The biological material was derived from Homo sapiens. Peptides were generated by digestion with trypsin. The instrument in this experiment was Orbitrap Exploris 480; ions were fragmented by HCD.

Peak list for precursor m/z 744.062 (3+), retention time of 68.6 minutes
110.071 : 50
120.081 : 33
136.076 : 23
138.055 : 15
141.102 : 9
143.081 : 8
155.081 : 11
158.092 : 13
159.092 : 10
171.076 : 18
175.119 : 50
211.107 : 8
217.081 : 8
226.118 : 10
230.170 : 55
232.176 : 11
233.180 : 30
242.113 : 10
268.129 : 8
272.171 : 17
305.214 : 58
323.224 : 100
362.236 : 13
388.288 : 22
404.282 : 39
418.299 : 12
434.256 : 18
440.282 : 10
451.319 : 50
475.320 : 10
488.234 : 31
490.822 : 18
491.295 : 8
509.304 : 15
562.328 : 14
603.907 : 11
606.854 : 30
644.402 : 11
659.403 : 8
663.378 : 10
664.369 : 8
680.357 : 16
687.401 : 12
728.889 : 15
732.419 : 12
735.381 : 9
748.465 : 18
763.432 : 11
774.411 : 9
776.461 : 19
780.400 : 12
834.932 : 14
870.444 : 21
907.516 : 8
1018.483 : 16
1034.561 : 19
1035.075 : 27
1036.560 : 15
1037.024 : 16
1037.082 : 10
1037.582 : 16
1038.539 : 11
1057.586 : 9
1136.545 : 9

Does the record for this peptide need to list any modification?
Yes. Modification list: a TMTpro tag on the N-terminus, deamidation on N4, deamidation on N6 and a TMTpro tag on K7.

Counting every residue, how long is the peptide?
It has 15 residues.

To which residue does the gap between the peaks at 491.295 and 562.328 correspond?
Observed difference: 71.033. Matching residue: alanine (A). Residue mass: 71.037.

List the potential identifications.
[+304.2071]-WAPN[+0.9840]EN[+0.9840]K[+304.2071]FAVGSGSR
Confidence: near certain

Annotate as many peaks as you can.
305.214 [whole tag] | 175.119 [y_1] | 120.081 [imm. F] | 606.854 [y_9 2+] | 870.444 [y_14 2+] | 1018.483 [b_6] | 728.889 [y_11 2+] | 562.328 [b_2] | 158.092 [y_1-NH3] | 780.400 [y_8] | 159.092 [imm. W] | 774.411 [b_4] | 664.369 [y_10 2+] | 491.295 [b_1]